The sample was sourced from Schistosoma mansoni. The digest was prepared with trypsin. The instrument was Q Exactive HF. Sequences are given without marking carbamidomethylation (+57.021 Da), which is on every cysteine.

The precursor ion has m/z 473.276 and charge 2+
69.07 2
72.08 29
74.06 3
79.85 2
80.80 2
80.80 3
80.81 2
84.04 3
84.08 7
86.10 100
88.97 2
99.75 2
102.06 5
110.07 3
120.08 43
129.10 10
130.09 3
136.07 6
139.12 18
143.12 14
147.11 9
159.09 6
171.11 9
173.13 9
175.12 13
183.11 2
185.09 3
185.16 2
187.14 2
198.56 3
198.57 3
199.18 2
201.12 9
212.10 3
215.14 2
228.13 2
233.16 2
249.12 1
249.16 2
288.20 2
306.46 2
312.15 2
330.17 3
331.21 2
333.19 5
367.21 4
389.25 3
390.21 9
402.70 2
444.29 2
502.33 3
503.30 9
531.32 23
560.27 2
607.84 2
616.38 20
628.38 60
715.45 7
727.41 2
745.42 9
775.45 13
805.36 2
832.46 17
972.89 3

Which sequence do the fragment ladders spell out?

The 2+ precursor ion, m/z 473.276, has neutral mass 944.537 Da.

The y series is read from the C-terminus and starts from water plus a proton (19.018):
y1 147.11: +128.09 = K
y2 333.19: +186.08 = W
y3 390.21: +57.02 = G
y4 503.30: +113.09 = L/I
y5 616.38: +113.08 = L/I
y6 745.42: +129.04 = E
y7 832.46: +87.04 = S
From the end of the y ladder to the whole peptide (MH+): 113.08 = L/I

b series read N-terminus first; origin at a proton (1.007):
b2 201.12: +200.11 = a mass that would fit L/I + S, or T + V
b3 330.17: +129.05 = E

Peptide match ISELLGWK; calc. mass 944.533 Da. The steps do not tell L from I, so the letters chosen there are not shown by the ladders.

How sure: 0.90
Peak assignments:
* 147.11 = y1
* 333.19 = y2
* 390.21 = y3
* 503.30 = y4
* 616.38 = y5
* 745.42 = y6
* 832.46 = y7
* 201.12 = b2
* 330.17 = b3
* 129.10 = y1-H2O
* 130.09 = y1-NH3
* 727.41 = y6-H2O
* 183.11 = b2-H2O
* 312.15 = b3-H2O
* 173.13 = a2
* 84.04 = immonium E-H2O
* 84.08 = immonium K-NH3
* 86.10 = immonium L/I
* 102.06 = immonium E
* 159.09 = immonium W